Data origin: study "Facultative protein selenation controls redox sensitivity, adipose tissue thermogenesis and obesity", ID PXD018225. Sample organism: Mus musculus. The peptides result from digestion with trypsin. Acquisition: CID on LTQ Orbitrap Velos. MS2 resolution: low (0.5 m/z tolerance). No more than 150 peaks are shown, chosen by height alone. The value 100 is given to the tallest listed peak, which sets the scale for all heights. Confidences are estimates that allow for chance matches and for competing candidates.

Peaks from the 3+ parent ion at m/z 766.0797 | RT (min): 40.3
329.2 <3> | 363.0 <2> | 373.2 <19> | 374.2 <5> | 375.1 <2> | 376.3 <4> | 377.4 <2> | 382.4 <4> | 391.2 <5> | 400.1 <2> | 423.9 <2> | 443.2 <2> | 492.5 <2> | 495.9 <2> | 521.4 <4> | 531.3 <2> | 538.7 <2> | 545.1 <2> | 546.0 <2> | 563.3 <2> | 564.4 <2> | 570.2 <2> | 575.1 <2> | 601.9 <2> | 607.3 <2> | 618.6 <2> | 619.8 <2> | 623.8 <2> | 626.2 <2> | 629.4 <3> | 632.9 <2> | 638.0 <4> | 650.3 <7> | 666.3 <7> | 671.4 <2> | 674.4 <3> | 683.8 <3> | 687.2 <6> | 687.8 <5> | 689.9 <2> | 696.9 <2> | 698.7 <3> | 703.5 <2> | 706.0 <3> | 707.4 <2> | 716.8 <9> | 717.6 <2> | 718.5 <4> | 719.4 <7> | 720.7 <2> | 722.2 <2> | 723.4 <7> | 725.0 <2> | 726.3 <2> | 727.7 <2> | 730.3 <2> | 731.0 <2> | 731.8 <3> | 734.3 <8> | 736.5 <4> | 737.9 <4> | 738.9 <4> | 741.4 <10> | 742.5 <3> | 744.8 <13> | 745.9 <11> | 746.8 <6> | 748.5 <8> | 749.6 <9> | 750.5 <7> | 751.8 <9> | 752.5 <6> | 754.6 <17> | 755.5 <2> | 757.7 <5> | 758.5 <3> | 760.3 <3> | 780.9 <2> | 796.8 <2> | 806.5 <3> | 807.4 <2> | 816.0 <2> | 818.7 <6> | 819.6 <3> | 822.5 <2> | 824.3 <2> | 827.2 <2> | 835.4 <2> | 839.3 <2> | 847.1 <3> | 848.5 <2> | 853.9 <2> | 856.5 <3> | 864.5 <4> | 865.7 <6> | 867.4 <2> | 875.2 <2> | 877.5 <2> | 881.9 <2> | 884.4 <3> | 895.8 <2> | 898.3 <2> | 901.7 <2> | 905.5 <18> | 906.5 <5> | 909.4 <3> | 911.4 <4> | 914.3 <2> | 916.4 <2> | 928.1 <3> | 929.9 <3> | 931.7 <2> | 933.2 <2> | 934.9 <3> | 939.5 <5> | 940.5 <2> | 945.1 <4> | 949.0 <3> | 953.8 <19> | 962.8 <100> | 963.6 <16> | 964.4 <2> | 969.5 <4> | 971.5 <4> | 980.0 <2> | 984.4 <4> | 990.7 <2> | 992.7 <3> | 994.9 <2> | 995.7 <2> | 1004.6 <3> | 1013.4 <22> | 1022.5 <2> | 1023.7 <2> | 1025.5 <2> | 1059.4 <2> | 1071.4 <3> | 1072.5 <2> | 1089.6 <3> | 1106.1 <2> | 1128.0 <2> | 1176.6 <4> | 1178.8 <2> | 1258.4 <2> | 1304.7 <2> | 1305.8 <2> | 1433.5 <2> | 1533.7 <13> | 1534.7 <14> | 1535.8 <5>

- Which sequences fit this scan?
  [TMT6plex]-FSVSPASPSSQQTPPPVTPR
Confidence: 0.99

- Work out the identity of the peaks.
  y3 at 373.2; y3 iso1 at 374.2; b3 at 563.3; b4 at 650.3; y6 at 666.3; b12++ at 716.8; y8 at 864.5; y17++ at 867.4; b7 at 905.5; b7 iso1 at 906.5; b17-H2O++ at 953.8; b17++ at 962.8; b18++ at 1013.4; b9 at 1089.6; b10 at 1176.6; b11 at 1304.7; b11 iso1 at 1305.8; b13 at 1533.7; b13 iso1 at 1534.7

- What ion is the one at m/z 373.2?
  What appears at m/z 373.2 is y3, namely the last 3 residues (TPR), charge 1+.